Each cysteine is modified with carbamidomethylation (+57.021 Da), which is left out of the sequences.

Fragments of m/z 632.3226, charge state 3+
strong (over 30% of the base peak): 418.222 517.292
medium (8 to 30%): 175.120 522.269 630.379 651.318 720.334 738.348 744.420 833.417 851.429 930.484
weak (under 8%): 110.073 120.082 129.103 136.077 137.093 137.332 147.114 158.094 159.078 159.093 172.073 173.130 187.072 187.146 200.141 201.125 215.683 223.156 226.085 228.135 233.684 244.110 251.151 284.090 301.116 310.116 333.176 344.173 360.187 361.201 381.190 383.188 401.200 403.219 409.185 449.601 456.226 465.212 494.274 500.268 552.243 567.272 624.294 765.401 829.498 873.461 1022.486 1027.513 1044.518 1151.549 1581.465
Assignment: VGDHIESINGENIVGWR (confidence 99%)
PTMs: none | Chemical formula: C82H127N25O27 | Error: +6.7 ppm | Explained intensity: 89% | Source protein: PDZ domain-containing protein GIPC2 (GIPC2, Q8TF65) | Location: 158-174 | Organism: Homo sapiens | Neutral mass: 1893.946 Da
Annotation: y4 at 517.292, y3 at 418.222, y6 at 744.420, y1 at 175.120, y5 at 630.379, b7 at 738.348, b6 at 651.318, y8 at 930.484, b8 at 851.429, b5 at 522.269, b8-H2O at 833.417, b7-H2O at 720.334, int. NGE at 301.116, a2 at 129.103, int. IN-CO at 200.141, b4 at 409.185, y7 at 873.461, a5 at 494.274, immonium H at 110.073, int. GW at 244.110, y4-NH3 at 500.268, b11 at 1151.549, immonium W at 159.093, y2-NH3 at 344.173, y1-NH3 at 158.094, int. IN at 228.135, int. GDH at 310.116, y2 at 361.201, b11-H2O 2+ at 567.272, y9 at 1044.518, y9-NH3 at 1027.513, b12-H2O 2+ at 624.294, int. GE at 187.072, b10 at 1022.486, int. NG at 172.073, y3-NH3 at 401.200, int. SI-CO at 173.130, int. SI at 201.125, a4 at 381.190, int. HI at 251.151, int. HI-CO at 223.156, int. GE-CO at 159.078

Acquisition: Organism: Homo sapiens. Fragmentation type: HCD.